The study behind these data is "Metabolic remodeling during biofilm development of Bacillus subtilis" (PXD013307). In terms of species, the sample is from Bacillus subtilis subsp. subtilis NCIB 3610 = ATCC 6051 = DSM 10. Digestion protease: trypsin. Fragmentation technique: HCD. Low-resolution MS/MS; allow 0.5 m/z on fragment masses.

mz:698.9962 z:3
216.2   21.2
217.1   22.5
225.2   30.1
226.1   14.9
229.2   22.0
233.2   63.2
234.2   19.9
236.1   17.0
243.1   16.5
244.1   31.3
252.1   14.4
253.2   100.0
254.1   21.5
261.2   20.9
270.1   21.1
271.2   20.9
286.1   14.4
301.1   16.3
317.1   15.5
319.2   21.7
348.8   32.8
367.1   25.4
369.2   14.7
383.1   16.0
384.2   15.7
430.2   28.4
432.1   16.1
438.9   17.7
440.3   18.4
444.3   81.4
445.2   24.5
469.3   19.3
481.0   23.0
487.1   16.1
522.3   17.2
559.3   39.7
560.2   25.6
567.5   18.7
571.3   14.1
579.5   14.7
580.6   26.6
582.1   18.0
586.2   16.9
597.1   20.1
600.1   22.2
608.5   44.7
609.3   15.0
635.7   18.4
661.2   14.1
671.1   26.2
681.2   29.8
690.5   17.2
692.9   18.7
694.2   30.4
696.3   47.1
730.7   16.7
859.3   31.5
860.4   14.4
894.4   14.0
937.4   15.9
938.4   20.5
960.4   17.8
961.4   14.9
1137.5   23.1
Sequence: DHNNGVGWGPTTYHDGVLR
How sure: near certain, 99%
Modified residues: none
Chemical formula: C91H131N29O29
Calculated monoisotopic mass: 2093.9667 Da
Error: +0.0 ppm
Intensity explained: 41%
Order not shown by the fragments: D1-H2, N4-V6, P10-T11, G16-R19
Matched peaks:
mz,ion
253.2,b2
444.3,y4
696.3,y6
608.5,y11^2
559.3,y5
859.3,y7
694.2,b7
225.2,a2
430.2,y7^2
367.1,b3
445.2,y4 iso1
319.2,b6^2
270.1,y2-H2O or b5^2
469.3,b9^2
960.4,y8
487.1,y13^3
937.4,b9
369.2,y3-H2O
860.4,y7 iso1